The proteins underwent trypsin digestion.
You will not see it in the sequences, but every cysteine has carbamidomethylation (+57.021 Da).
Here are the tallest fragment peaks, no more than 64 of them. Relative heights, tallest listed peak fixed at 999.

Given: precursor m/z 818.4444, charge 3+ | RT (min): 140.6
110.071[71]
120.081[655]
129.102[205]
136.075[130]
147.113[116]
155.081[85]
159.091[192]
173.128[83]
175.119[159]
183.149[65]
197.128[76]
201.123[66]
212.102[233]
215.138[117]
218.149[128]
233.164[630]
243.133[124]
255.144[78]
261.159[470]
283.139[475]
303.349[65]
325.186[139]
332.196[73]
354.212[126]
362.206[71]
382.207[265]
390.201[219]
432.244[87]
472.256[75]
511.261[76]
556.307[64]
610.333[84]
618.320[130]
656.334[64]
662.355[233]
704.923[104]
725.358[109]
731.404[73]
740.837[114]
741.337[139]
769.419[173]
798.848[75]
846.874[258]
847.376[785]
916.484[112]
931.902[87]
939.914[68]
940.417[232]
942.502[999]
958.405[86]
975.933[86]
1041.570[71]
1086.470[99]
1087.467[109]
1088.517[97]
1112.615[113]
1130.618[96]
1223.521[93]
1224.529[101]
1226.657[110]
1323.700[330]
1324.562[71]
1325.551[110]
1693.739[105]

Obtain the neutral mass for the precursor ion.
2452.311 Da. Working: subtract the proton mass 1.00728 from the m/z, then multiply by 3.

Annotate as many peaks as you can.
y1 147.113; y2 218.149; y4 432.244; y5 618.320; y6 731.404; y8 942.502; y9 1041.570; y10 1112.615; y12 1226.657; y13 1323.700; y13++ 662.355; b6 656.334; b7 769.419; b8 916.484; b10 1130.618; y1-H2O 129.102; y2-NH3 201.123; b3-NH3 325.186; internal PGG 212.102; internal PGGA 283.139; internal FLT 362.206; internal AVPN 382.207; internal PNIW 511.261; internal PNIWV 610.333; internal PNIWVD 725.358; imm F 120.081; imm W 159.091

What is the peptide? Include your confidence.
* VNKDAQIFLTPGGAVPNIWVDAK - high